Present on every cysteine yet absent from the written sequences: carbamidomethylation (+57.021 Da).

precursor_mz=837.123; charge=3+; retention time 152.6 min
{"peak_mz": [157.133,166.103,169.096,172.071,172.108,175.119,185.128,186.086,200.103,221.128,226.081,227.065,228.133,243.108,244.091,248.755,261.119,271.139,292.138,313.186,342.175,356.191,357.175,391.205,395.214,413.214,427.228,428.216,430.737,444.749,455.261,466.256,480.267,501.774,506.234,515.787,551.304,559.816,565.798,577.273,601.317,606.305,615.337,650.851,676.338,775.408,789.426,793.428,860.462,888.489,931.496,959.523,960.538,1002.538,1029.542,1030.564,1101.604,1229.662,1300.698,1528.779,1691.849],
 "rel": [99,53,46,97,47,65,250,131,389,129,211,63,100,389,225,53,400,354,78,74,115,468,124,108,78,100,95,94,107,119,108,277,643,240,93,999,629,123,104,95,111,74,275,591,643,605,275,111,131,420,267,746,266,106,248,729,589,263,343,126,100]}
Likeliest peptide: QAAAWANRLLGNPWGTPLLEIAF
Probability: 50%
Precursor neutral mass: 2508.347 Da
Fragment ions: 172.108: a2; 200.103: b2; 271.139: b3; 342.175: b4; 775.408: b14^2; 959.523: b18^2; 960.538: y9

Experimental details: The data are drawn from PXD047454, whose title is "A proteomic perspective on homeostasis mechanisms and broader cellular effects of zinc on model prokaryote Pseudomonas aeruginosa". In terms of species, the sample is from Pseudomonas aeruginosa PAO1. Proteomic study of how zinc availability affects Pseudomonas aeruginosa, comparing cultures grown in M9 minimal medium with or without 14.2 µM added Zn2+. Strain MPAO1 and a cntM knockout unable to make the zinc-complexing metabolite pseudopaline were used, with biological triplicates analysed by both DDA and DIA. Sample details: material: cells; medium: M9 minimal medium; time: 16 h (mid-log phase). The proteins were cleaved with trypsin. Tandem mass spectra were obtained on Q Exactive.